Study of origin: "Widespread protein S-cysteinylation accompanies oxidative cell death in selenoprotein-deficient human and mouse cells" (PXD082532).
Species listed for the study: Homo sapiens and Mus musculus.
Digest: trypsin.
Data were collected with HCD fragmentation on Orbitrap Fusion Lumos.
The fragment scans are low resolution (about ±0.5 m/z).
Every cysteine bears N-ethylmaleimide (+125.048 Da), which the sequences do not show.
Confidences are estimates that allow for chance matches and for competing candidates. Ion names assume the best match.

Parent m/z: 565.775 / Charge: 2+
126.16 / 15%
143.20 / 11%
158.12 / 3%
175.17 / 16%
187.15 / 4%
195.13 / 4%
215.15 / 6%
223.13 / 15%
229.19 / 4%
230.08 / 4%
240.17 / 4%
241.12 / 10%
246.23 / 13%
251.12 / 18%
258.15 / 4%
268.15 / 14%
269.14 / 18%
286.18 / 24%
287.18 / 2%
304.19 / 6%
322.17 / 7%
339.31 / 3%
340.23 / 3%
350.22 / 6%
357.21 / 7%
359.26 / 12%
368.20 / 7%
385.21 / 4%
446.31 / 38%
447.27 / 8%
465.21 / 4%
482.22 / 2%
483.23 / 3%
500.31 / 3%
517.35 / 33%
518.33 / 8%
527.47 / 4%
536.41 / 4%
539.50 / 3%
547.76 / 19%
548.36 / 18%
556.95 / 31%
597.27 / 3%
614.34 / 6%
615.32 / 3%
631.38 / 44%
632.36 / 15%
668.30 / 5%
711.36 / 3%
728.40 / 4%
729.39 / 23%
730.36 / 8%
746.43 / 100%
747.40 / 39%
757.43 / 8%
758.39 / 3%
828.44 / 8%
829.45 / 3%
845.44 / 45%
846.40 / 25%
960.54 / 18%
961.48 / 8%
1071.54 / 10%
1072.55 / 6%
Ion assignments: 143.20 is a1, 158.12 is y1-NH3, 175.17 is y1, 229.19 is y2-NH3, 246.23 is y2, 258.15 is a2, 268.15 is b2-H2O, 269.14 is b2-NH3, 286.18 is b2, 357.21 is a3, 359.26 is y3, 368.20 is b3-NH3, 385.21 is b3, 446.31 is y4, 447.27 is y4 iso1, 482.22 is b4-H2O, 483.23 is b4-NH3, 517.35 is y5, 518.33 is y5 iso1, 556.95 is prec-H2O(2+), 597.27 is b5-NH3, 631.38 is y6, 632.36 is y6 iso1, 668.30 is b6-NH3, 728.40 is y7-H2O, 729.39 is y7-NH3, 730.36 is y7-NH3 iso1, 746.43 is y7, 747.40 is y7 iso1, 828.44 is y8-NH3, 829.45 is y8-NH3 iso1, 845.44 is y8, 846.40 is y8 iso1, 960.54 is y9, 961.48 is y9 iso1
Candidates:
1) [+42.0106]-QDVDNASLAR	65%
Precursor neutral mass: 1129.535 Da